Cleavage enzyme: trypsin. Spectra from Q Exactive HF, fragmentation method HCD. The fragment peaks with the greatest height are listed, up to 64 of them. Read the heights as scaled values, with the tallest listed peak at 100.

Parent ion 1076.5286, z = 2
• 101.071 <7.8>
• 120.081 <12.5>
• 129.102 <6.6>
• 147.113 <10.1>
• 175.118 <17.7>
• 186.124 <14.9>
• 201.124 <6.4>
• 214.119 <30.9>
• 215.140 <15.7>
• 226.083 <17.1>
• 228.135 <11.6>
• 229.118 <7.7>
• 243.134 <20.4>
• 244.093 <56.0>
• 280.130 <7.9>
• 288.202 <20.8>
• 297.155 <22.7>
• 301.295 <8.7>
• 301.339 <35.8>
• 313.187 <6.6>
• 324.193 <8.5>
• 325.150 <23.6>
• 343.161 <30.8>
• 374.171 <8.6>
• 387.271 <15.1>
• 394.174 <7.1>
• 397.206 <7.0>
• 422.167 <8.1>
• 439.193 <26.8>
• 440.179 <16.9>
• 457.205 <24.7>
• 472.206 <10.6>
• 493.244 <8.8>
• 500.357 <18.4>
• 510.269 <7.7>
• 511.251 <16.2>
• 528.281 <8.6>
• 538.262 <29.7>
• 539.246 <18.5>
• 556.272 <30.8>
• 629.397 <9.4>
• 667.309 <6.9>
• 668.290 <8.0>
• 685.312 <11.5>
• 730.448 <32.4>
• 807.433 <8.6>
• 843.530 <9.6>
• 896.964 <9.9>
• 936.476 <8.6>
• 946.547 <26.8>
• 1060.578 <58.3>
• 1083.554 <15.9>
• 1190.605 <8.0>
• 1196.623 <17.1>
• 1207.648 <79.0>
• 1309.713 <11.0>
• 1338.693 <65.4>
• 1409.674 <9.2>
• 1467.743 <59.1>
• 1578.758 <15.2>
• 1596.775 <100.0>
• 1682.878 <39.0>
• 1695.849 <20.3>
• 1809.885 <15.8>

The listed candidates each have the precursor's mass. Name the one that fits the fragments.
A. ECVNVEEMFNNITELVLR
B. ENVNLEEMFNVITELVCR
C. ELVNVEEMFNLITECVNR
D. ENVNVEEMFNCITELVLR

(D)
The b and y ion matches total 7 for A, 6 for B, 2 for C and 20 for D.

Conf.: 0.99
Fragment assignments: immonium F 120.081, y1 175.118, internal-NV-CO 186.124, internal-VE-CO 201.124, internal-NV 214.119, internal-IT 215.140, b2-H2O 226.083, internal-VE 229.118, internal-EL 243.134, b2 244.093, y2 288.202, internal-VNV 313.187, b3-H2O 325.150, b3 343.161, y3 387.271, b4-H2O 439.193, b4-NH3 440.179, b4 457.205, internal-NVEE 472.206, y4 500.357, a5 528.281, b5-H2O 538.262, b5-NH3 539.246, b5 556.272, y5 629.397, b6-H2O 667.309, b6-NH3 668.290, b6 685.312, y6 730.448, y7 843.530, y8 946.547, y9 1060.578, y10 1207.648, y11 1338.693, y12 1467.743, y13-H2O 1578.758, y13 1596.775, y14 1695.849, y15 1809.885